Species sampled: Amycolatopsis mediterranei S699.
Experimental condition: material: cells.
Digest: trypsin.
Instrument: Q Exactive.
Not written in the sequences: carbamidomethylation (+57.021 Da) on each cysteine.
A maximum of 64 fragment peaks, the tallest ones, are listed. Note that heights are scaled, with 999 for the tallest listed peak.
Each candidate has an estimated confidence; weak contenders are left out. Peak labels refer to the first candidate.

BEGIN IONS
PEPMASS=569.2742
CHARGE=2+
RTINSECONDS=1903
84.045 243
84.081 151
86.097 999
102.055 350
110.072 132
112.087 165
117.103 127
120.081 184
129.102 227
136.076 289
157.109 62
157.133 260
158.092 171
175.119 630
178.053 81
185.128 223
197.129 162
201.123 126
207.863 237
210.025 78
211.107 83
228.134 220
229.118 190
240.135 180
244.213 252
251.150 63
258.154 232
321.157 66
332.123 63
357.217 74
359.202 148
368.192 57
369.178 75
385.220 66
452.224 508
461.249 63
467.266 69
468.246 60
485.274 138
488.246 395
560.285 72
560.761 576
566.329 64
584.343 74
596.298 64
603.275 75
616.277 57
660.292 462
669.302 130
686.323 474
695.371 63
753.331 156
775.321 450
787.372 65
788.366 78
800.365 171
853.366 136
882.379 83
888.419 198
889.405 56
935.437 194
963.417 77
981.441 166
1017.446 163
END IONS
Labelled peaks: 175.119 y_1; 452.224 y_3; 753.331 y_5; 882.379 y_6; 981.441 y_7; 385.220 b_3; 686.323 b_5; 800.365 b_6; 963.417 b_7; 157.109 y_1-H2O; 158.092 y_1-NH3; 321.157 y_2-NH3; 368.192 b_3-NH3; 669.302 b_5-NH3; 357.217 a_3; 935.437 a_7; 560.761 prec-NH3++; 84.045 imm. E-H2O; 102.055 imm. E; 112.087 imm. R-NH3; 136.076 imm. Y
Proposed sequence: RVEWDNYR
Estimated confidence: high
Not ruled out: none
Modified residues: none
Matched intensity: 39%
Bonds covered: 6 of 7
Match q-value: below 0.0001
Organism: Amycolatopsis mediterranei
Order not fixed by the main ion series: W4-D5